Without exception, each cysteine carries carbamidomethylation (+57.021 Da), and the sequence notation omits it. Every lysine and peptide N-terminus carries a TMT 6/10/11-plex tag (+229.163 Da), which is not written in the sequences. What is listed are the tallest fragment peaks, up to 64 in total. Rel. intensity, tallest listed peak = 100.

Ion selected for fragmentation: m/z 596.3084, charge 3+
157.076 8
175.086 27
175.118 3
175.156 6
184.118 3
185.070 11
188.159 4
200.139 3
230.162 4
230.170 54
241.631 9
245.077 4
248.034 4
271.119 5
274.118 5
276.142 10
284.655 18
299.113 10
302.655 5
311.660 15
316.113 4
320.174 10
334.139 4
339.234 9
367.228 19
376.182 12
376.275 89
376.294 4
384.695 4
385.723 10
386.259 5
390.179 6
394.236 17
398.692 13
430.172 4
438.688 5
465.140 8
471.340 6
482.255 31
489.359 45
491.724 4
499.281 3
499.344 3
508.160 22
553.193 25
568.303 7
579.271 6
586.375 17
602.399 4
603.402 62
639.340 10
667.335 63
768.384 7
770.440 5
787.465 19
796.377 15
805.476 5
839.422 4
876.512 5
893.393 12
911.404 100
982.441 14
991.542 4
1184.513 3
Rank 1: HDNAEDAW[Oxidation]NLK
Conf.: 90%
Modified residues: oxidation on W8; Molecular formula: C72[13C]8H121N19[15N]2O25; Calculated mass: 1785.9052 Da; Cleavages seen: 9 of 10; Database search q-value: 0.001; Source protein: Leucine-rich PPR motif-containing protein, mitochondrial (Lrpprc, Q6PB66); Position in protein: 723-733; Order not shown by the fragments: N3-A4
Interpreted peaks: 911.40: b6, 376.28: y1, 667.34: b4, 603.40: y3, 230.17: tag ion, 489.36: y2, 482.26: b2, 367.23: b1, 787.47: y4-H2O, 586.38: y3-NH3, 796.38: b5, 982.44: b7, 398.69: b5²⁺, 893.39: b6-H2O, 639.34: a4, 339.23: a1, 241.63: b2²⁺, 568.30: a3, 768.38: a5, 579.27: b3-NH3, 390.18: b5-NH3²⁺, 274.12: internal AW[Oxidation], 805.48: y4, 876.51: y5, 316.11: internal AED, 245.08: internal ED, 491.72: b7²⁺, 991.54: y6, 184.12: b1²⁺, 1184.51: b8

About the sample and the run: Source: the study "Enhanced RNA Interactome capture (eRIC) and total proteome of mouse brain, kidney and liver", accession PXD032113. Sample organism: Mus musculus. Recorded for this sample: strain: C57BL/6J; genotype: wild type. The peptides come from proteins digested with trypsin. The mass spectrometer used for acquisition was Orbitrap Fusion Lumos.